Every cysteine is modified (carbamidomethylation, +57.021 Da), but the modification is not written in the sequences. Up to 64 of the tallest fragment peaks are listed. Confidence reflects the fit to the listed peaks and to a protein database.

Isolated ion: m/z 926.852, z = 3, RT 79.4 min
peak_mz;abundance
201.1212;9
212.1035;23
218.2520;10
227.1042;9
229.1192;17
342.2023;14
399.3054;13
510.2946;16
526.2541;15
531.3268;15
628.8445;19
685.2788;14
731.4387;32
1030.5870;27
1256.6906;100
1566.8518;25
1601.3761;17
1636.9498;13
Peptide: EVLFPLADIITPNVPEAEVLSGVSIR - 90%
PTMs: none; Elemental formula: C127H208N30O39; Theoretical neutral mass: 2777.5215 Da; Matched intensity: 83%; Backbone bonds with an ion: 7 of 25; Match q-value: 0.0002; Protein: Hydroxymethylpyrimidine/phosphomethylpyrimidine kinase (thiD, B0MCA9); Location: 125-150; Protein's organism: Anaerostipes caccae; Precursor neutral mass: 2777.534 Da; Stretches of unproven order: E1-V2, F4-T11, P12-V14, P15-E16, A17-V19, L20-S21, G22-R26
Fragment annotation: 201.1212 (a2), 212.1035 (internal PN), 227.1042 (internal PE), 229.1192 (b2), 342.2023 (b3), 510.2946 (internal PLADI), 526.2541 (internal PEAEV), 531.3268 (y5), 628.8445 (y12++), 731.4387 (y7), 1030.5870 (y10), 1256.6906 (y12), 1566.8518 (y15)

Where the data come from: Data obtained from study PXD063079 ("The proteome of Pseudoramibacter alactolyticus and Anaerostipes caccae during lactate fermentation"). The study's record names Anaerostipes caccae and Pseudoramibacter alactolyticus. Sample details: material: cells; time: mid-exponential phase. Enzymatic digestion was performed using trypsin. Note that the data were acquired on Q Exactive with HCD fragmentation.